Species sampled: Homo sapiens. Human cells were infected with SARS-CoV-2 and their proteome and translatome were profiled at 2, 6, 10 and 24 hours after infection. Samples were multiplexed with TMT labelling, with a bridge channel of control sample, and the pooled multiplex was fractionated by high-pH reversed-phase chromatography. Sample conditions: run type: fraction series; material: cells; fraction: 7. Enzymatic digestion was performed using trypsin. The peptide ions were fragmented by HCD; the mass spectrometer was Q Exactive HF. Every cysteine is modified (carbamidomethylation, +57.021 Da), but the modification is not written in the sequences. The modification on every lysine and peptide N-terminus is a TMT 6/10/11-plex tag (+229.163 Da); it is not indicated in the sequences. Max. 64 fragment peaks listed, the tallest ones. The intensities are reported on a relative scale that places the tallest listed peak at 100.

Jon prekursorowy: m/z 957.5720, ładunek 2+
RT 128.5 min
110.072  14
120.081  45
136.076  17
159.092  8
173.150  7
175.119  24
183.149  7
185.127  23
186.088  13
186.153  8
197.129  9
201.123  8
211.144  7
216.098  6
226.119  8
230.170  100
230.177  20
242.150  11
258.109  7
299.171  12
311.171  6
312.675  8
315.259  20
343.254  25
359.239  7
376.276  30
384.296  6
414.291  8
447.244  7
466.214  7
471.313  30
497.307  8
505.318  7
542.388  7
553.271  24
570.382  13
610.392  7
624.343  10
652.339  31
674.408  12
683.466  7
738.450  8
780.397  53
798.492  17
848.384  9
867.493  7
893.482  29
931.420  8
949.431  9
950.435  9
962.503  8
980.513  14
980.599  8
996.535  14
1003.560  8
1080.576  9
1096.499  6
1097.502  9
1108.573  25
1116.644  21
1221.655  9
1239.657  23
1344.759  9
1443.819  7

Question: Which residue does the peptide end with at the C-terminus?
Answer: Residue: arginine (R).

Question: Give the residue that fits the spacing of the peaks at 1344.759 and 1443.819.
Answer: The spacing comes out at 99.060. That corresponds to valine (V), residue mass 99.068.

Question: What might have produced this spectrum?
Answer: IQVIDISMILAEAIR, probability 99%

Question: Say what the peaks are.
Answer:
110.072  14 none
120.081  45 none
136.076  17 none
159.092  8 none
173.150  7 none
175.119  24 y1
183.149  7 none
185.127  23 none
186.088  13 none
186.153  8 none
197.129  9 none
201.123  8 none
211.144  7 none
216.098  6 none
226.119  8 none
230.170  100 cleaved tag
230.177  20 none
242.150  11 none
258.109  7 none
299.171  12 none
311.171  6 none
312.675  8 none
315.259  20 a1
343.254  25 b1
359.239  7 y3
376.276  30 none
384.296  6 none
414.291  8 none
447.244  7 none
466.214  7 none
471.313  30 b2
497.307  8 none
505.318  7 none
542.388  7 a3
553.271  24 none
570.382  13 b3
610.392  7 none
624.343  10 none
652.339  31 none
674.408  12 none
683.466  7 b4
738.450  8 none
780.397  53 none
798.492  17 b5
848.384  9 none
867.493  7 none
893.482  29 none
931.420  8 none
949.431  9 none
950.435  9 none
962.503  8 none
980.513  14 none
980.599  8 b7-H2O
996.535  14 none
1003.560  8 y9
1080.576  9 none
1096.499  6 none
1097.502  9 none
1108.573  25 none
1116.644  21 y10
1221.655  9 none
1239.657  23 none
1344.759  9 y12
1443.819  7 y13

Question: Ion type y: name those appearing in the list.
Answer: y1, y3, y9, y10, y12 and y13.

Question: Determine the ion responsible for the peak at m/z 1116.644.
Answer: m/z 1116.644 represents y10, namely the last 10 residues (ISMILAEAIR), charge 1+.

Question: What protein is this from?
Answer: Ribose-phosphate pyrophosphokinase 1 (PRPS1, P60891), residues 287 to 301 (not unique: other genes encoding it, 1).